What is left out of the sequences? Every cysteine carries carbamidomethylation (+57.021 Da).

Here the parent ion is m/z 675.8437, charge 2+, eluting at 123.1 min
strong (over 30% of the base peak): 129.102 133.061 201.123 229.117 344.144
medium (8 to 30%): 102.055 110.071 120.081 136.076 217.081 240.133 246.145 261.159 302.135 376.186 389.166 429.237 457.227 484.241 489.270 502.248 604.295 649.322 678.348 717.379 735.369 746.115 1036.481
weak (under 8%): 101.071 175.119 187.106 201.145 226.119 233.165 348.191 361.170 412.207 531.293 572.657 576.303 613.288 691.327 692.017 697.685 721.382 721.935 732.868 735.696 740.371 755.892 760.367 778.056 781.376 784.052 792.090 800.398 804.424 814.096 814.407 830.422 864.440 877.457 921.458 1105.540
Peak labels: 120.081 imm. F | 133.061 y1 | 187.106 int. SV | 201.123 a2 | 229.117 b2 | 233.165 int. IF-CO | 246.145 y2 | 261.159 int. IF | 302.135 int. SVD | 344.144 b3 | 348.191 int. FLS | 361.170 y3 | 376.186 int. DIF | 389.166 int. SSVD | 457.227 b4 | 489.270 int. LDIF | 576.303 a5 | 604.295 b5 | 717.379 b6 | 1105.540 b10
First choice: DLDIFLSSVDIN - 99%
Chemical formula: C60H95N13O22
Mass error: +1.0 ppm
Bonds covered: 8 of 11
Peptide ends: one end was not made by the enzyme

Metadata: Protease used: trypsin. Data were collected with HCD fragmentation on Orbitrap Exploris 480.